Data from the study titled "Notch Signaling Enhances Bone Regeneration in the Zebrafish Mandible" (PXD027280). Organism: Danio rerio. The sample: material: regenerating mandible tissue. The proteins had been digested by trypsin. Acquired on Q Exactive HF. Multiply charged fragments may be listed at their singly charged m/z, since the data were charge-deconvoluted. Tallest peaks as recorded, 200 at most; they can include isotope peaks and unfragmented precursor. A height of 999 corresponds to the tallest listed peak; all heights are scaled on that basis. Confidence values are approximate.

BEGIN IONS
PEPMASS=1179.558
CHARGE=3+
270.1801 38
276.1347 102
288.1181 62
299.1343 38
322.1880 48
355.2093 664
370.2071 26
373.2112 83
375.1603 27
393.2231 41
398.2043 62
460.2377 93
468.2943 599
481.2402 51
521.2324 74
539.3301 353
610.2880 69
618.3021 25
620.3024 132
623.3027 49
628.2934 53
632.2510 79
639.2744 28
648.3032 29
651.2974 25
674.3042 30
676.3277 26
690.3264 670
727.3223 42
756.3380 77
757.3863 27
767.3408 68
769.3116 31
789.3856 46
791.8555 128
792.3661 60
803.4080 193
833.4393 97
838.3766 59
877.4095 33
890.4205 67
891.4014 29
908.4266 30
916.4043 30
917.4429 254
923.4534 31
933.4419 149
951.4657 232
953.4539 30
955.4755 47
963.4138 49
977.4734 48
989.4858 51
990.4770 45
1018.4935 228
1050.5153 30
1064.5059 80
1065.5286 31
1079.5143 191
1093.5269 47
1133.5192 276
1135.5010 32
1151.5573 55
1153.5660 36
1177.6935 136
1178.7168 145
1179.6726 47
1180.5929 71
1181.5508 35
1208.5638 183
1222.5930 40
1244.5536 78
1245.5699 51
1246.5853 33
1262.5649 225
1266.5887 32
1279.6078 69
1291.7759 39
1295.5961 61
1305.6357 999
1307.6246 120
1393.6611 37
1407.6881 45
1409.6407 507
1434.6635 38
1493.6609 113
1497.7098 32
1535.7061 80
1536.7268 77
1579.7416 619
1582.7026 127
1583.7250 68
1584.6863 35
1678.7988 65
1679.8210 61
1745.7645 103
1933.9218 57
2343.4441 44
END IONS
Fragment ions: 355.2093 (y3), 468.2943 (y4), 539.3301 (y5), 690.3264 (y6), 803.4080 (y7), 917.4429 (y8), 1018.4935 (y9), 1133.5192 (y10), 1262.5649 (y11), 1409.6407 (y12), 1579.7416 (y14), 1678.7988 (y15), 276.1347 (b2), 521.2324 (b5), 620.3024 (b6), 767.3408 (b7), 838.3766 (b8), 951.4657 (b9), 1079.5143 (b10), 1208.5638 (b11), 1295.5961 (b12), 1582.7026 (b15), 1745.7645 (b16), 1244.5536 (y11-H2O), 1535.7061 (y28-NH3++), 933.4419 (b9-H2O), 1493.6609 (b14-H2O), 270.1801 (int. LVG), 288.1181 (int. SEA), 322.1880 (int. AIH), 393.2231 (int. AIHA)
Candidate: FQSSAVM(+15.99)ALQESSEAYLVGLFEDTNLC(+47.98)AIHAK
Probability correct: 65%
Precursor neutral mass: 3535.652 Da